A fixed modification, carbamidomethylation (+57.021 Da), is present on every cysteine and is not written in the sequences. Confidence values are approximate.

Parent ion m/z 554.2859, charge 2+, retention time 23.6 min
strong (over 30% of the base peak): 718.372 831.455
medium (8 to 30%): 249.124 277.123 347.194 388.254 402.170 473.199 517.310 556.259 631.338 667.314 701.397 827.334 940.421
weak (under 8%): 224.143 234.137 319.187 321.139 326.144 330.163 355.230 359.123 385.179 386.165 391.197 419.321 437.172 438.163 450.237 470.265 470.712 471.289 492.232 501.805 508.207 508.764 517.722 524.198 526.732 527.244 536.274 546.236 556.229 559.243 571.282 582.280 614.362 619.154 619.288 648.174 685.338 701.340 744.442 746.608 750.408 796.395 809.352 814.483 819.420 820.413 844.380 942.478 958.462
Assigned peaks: 388.254 -> y4, 631.338 -> y6, 718.372 -> y7, 831.455 -> y8, 701.340 -> y7-NH3, 942.478 -> y9-H2O, 844.380 -> b8-H2O, 249.124 -> a2, 330.163 -> int EIS, 386.165 -> int NEAA
Candidate: FEISNEAAVK
Chance of being right: 90%
PTMs: none | Molecular formula: C49H78N12O17 | Share of listed intensity explained: 43% | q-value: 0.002 | Species: Caulobacter vibrioides | Measured neutral mass: 1106.557 Da

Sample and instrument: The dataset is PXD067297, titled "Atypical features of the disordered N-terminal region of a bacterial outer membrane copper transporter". Organism(s): Caulobacter vibrioides NA1000. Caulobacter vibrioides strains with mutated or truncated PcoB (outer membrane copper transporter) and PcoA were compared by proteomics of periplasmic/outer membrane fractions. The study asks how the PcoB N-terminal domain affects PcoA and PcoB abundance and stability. Digestion protease: trypsin. What were the spectra measured on? timsTOF Pro.